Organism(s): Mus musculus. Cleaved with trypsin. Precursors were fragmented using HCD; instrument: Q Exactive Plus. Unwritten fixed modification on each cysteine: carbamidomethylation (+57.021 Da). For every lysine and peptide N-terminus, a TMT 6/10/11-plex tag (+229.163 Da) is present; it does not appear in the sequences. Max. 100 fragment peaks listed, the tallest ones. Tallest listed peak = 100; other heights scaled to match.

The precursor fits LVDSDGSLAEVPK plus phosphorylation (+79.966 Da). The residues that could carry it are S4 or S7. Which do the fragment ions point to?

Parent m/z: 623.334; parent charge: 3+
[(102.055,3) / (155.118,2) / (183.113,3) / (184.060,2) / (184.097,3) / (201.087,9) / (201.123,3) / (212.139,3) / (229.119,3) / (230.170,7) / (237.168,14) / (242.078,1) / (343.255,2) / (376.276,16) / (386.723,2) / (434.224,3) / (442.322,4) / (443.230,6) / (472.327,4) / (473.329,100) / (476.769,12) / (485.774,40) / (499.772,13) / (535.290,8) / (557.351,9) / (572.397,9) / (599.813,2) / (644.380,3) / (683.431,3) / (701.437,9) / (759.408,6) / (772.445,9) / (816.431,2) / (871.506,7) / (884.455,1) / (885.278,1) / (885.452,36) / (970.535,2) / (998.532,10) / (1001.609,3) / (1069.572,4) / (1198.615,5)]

The evidence from b4 at 644.380, b5 at 759.408 and b6 at 816.431 fits S7 and not S4. Modified at S7: LVDSDGS(ph)LAEVPK.

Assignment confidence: near certain, 99%
Peak annotations:
imm E 102.055
int AE 201.087
int EV-CO 201.123
int EV 229.119
tag ion 230.170
y2++ 237.168
b1 343.255
y1 376.276
b2 442.322
y2 473.329
b3 557.351
y3 572.397
b4 644.380
y4-H2O 683.431
y4 701.437
b5 759.408
b6 816.431
b7-H3PO4 885.452
b8-H3PO4 998.532
b9-H3PO4 1069.572
b10-H3PO4 1198.615